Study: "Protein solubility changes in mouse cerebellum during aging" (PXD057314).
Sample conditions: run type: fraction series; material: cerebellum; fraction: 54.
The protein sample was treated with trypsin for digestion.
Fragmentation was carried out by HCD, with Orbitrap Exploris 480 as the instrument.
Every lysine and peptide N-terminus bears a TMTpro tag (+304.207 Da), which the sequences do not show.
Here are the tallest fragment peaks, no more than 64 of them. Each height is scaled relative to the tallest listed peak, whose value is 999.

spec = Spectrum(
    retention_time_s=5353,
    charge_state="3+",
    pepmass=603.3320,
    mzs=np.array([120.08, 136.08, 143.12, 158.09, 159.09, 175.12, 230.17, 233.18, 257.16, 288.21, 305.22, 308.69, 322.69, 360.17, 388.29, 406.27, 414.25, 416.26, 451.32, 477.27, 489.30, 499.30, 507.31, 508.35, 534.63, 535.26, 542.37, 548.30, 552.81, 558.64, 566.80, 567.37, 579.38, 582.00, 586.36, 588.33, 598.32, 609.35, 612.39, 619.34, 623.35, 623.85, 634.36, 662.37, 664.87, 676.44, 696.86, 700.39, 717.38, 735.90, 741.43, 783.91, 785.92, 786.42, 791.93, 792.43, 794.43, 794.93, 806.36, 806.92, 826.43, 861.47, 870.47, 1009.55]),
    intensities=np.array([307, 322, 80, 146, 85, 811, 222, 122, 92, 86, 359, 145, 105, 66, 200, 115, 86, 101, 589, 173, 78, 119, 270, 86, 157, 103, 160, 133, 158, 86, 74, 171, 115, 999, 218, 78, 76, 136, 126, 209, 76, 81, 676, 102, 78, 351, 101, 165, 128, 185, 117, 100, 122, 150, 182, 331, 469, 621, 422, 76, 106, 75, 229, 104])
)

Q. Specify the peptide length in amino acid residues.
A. Number of residues: 14.

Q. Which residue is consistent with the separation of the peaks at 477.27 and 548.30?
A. The gap equals 71.03 and corresponds to alanine (A), which has a residue mass of 71.04.

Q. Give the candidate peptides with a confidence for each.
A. GDAAVREELM[Oxidation]AAVR
Assignment confidence: almost certain, 99%

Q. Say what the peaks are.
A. 582.00: precursor-CH4SO^3, 175.12: y1, 305.22: cleaved tag, 870.47: y8-CH4SO, 619.34: b4, 477.27: b2, 158.09: y1-NH3, 548.30: b3, 612.39: y6-CH4SO, 499.30: y5-CH4SO, 741.43: y7-CH4SO, 696.86: b10^2, 416.26: y4, 257.16: y2-NH3, 623.85: b9^2 iso1, 623.35: b9^2, 566.80: b8^2